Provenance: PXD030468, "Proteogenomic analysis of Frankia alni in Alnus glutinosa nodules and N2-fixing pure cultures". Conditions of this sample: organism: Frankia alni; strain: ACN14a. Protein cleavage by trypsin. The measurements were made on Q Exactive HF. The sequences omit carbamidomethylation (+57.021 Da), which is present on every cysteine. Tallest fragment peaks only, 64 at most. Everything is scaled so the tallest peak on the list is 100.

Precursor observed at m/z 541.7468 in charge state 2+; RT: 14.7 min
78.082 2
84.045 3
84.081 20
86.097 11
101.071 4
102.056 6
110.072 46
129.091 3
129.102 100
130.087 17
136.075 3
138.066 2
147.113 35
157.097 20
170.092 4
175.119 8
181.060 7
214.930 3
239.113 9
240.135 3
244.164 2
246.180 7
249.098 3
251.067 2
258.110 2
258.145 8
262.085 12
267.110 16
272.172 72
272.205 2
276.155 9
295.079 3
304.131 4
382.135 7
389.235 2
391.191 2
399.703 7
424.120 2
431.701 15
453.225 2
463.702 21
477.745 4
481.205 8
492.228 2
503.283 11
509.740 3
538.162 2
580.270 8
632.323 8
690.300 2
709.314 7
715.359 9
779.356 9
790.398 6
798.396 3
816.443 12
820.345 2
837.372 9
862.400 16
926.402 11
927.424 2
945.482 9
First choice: GVM[Oxidation]M[Oxidation]ENIEK
Estimated probability: 99%
Mods: oxidation on M3 and oxidation on M4; Elemental formula: C43H75N11O17S2; Theoretical neutral mass: 1081.4784 Da; Error: +0.6 ppm; Bond coverage: 7 of 8
Annotation: 129.102: a2, 147.113: y1, 463.702: y7++, 84.081: immonium K-NH3, 157.097: b2, 130.087: y1-NH3, 862.400: y7-CH4SO, 431.701: y7-CH4SO++, 926.402: y7, 503.283: y4, 86.097: immonium L/I, 779.356: y6, 276.155: y2, 715.359: y6-CH4SO, 632.323: y5, 258.145: y2-H2O, 102.056: immonium E, 304.131: b3, 295.079: internal M[Oxidation]M[Oxidation], 84.045: immonium E-H2O, 240.135: b3-CH4SO, 389.235: y3, 424.120: internal M[Oxidation]M[Oxidation]E, 538.162: internal M[Oxidation]M[Oxidation]EN